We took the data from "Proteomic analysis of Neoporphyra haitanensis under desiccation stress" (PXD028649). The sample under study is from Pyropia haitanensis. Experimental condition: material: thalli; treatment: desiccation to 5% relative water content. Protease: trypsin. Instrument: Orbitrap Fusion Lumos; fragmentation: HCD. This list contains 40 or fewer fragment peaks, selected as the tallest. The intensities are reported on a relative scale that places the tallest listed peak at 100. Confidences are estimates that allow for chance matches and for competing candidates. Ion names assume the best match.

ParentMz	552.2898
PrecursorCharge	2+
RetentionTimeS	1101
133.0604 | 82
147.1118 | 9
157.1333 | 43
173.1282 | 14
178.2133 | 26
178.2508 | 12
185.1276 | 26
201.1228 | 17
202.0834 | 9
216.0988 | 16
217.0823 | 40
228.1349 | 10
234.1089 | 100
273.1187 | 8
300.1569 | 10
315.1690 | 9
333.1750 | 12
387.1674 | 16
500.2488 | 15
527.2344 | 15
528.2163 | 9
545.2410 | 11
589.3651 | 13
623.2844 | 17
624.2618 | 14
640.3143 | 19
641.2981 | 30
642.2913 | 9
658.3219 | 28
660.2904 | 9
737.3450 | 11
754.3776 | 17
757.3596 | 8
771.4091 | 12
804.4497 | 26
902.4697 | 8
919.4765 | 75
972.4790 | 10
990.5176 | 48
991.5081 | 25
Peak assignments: y1 = 133.0604 | y2 = 234.1089 | y3 = 333.1750 | b2 = 228.1349 | b3 = 315.1690 | b5 = 500.2488 | b7 = 658.3219 | b8 = 771.4091 | y2-H2O = 216.0988 | y2-NH3 = 217.0823 | y10-H2O = 972.4790 | b7-H2O = 640.3143 | b7-NH3 = 641.2981 | b8-NH3 = 754.3776 | int AI-CO = 157.1333 | int VT-CO = 173.1282 | int AI = 185.1276 | int VT = 201.1228 | int NS = 202.0834 | int SNA = 273.1187
Putative peptide: INSNASAIVTN, 99%
PTMs: none
Theoretical neutral mass: 1102.5619 Da
Precursor error: +2.9 ppm
Bond coverage: 7 of 10
Residues whose order the peaks leave open: I1-N2, N4-A5, S6-A7